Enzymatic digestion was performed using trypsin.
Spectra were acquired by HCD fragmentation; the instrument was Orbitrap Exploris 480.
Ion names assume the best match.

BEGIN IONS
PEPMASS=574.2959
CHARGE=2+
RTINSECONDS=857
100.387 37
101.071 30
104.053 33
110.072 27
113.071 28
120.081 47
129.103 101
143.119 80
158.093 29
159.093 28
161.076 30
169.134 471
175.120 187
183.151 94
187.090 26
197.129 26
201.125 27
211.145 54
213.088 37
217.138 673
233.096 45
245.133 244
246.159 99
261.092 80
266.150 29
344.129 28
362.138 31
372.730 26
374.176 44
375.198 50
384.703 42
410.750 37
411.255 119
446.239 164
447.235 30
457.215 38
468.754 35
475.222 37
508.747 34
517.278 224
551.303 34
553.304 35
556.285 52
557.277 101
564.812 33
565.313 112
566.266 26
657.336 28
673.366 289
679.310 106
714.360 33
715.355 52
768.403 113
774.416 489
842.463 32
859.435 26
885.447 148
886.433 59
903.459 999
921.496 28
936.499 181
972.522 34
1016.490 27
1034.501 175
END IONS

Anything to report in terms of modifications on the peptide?
No reportable modification.

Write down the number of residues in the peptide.
Residue count: 10.

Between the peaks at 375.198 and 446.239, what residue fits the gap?
It works out to 71.041, which fits alanine (A) (residue mass 71.037).

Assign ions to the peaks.
101.071 is Q immonium, 104.053 is M immonium, 158.093 is y1-NH3+, 175.120 is y1+, 201.125 is int TV, 217.138 is a2+, 233.096 is int ME-CO, 245.133 is b2+, 246.159 is y2+, 261.092 is int ME, 344.129 is int MET-H2O, 362.138 is int MET, 374.176 is b3+, 375.198 is y3+, 446.239 is y4+, 457.215 is b4-H2O+, 475.222 is b4+, 508.747 is y9-H2O++, 556.285 is b5-H2O+, 557.277 is y5-NH3+, 673.366 is y6+, 774.416 is y7+, 885.447 is y8-H2O+, 886.433 is y8-NH3+, 903.459 is y8+, 1016.490 is y9-H2O+, 1034.501 is y9+

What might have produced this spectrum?
LMETVQAEAR [99%]
Further peaks fit a co-eluting peptide: LPPAPGPAEAAR (2+, m/z 573.82): 211.145 is b2+, 517.278 is y5+, 768.403 is y8+, 936.499 is y10+, 972.522 is b11+